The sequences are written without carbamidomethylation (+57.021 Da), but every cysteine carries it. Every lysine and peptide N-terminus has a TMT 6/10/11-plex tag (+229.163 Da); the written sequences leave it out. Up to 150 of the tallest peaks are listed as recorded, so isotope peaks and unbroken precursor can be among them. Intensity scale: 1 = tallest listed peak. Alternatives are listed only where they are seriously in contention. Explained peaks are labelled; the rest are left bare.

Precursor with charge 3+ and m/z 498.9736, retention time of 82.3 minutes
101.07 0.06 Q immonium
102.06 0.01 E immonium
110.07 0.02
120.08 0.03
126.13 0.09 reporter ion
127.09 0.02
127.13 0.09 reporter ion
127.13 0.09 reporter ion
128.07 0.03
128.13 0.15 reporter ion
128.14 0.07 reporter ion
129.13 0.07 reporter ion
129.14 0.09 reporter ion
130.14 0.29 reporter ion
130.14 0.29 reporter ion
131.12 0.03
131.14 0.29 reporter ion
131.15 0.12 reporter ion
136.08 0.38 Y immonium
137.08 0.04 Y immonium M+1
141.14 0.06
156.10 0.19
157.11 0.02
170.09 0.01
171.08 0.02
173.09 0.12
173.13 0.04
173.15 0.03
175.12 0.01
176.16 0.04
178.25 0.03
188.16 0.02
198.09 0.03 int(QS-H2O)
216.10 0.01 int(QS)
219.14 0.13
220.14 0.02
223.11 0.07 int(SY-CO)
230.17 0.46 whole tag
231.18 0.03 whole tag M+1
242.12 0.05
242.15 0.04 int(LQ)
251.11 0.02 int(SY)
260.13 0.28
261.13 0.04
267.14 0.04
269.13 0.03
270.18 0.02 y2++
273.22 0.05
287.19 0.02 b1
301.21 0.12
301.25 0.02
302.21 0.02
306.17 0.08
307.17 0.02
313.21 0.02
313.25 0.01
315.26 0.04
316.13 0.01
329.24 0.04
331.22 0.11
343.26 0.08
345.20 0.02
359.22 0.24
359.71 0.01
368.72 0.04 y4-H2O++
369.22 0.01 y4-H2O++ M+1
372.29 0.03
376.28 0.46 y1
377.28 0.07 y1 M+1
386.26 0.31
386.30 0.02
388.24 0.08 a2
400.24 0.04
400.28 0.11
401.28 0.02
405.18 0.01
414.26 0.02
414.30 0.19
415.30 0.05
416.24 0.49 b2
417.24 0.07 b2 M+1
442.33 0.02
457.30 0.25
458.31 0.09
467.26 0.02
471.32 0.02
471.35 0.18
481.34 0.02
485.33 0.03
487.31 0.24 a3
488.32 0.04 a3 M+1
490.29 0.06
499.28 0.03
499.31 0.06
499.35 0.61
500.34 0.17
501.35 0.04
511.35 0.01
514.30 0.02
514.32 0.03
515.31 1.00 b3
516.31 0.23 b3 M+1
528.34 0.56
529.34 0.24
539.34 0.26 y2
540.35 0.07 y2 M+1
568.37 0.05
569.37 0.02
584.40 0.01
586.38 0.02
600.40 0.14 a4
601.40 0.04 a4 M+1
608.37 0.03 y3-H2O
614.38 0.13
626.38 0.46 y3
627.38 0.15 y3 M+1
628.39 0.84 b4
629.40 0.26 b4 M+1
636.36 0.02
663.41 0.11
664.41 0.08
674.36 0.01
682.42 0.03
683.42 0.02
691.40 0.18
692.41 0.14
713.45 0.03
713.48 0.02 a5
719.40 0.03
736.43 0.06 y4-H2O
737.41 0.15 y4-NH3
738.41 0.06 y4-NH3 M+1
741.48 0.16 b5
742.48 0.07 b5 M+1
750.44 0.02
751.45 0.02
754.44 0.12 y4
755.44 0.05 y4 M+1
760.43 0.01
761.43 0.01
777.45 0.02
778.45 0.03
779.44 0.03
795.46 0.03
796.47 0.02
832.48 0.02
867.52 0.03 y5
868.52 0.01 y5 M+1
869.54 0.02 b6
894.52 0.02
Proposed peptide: GEVILQSYK - 0.99
Modifications: only the fixed ones | Calculated monoisotopic mass: 1493.8859 Da | Share of listed intensity explained: 57% | Organism: Desulfitobacterium hafniense

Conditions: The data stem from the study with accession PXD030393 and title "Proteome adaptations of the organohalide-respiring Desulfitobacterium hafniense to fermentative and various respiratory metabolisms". The sample was taken from Desulfitobacterium hafniense DCB-2. The sample: strain: DCB-2; material: cells; extract: OFF-Gel peptide fraction; fraction: 07. The protease used was trypsin. Setup: Orbitrap Fusion Lumos, HCD.